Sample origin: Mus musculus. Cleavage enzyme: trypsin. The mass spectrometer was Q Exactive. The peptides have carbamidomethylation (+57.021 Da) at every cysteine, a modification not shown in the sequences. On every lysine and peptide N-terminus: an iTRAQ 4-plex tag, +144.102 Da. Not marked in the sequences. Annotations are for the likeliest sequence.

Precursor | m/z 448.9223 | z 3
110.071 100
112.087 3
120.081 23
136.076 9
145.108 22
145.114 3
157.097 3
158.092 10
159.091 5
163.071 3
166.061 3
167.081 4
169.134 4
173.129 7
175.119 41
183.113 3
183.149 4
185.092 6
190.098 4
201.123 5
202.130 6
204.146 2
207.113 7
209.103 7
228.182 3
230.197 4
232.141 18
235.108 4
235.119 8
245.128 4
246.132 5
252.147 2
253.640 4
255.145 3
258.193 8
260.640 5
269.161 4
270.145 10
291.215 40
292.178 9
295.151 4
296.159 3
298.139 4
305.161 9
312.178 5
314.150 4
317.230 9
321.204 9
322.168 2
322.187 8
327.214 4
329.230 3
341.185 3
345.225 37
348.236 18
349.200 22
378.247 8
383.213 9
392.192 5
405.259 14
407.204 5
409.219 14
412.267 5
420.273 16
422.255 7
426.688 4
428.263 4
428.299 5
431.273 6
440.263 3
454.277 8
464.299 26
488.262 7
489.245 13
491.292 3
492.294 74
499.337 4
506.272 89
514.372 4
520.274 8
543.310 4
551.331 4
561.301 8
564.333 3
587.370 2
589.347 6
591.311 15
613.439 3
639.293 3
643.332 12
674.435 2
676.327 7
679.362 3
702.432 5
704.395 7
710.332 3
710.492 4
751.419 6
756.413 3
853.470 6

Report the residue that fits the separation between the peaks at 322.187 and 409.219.
The gap equals 87.032 and corresponds to serine (S), which has a residue mass of 87.032.

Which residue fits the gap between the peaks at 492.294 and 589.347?
Measured gap 97.053 versus residue mass 97.053: a match to proline (P).

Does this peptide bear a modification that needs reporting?
None.

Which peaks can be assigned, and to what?
imm(H) = 110.071 | imm(R-NH3) = 112.087 | imm(F) = 120.081 | cleaved tag = 145.108 | int(PS-CO) = 157.097 | y1-NH3 = 158.092 | int(PS-H2O) = 167.081 | y1 = 175.119 | int(PS) = 185.092 | a1 = 204.146 | int(SF-CO) = 207.113 | b1 = 232.141 | int(SF) = 235.108 | int(HP) = 235.119 | y4-NH3++ = 245.128 | y4++ = 253.640 | y2-NH3 = 305.161 | a2 = 317.230 | y5++ = 322.168 | y2 = 322.187 | b2-H2O = 327.214 | b2 = 345.225 | y3-NH3 = 392.192 | y3 = 409.219 | a3 = 464.299 | y4-H2O = 488.262 | y4-NH3 = 489.245 | b3 = 492.294 | y4 = 506.272 | b4 = 589.347 | y5 = 643.332 | a5 = 674.435 | b5 = 702.432 | y6 = 756.413 | y7 = 853.470

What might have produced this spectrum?
SIFPIHPSFR, firm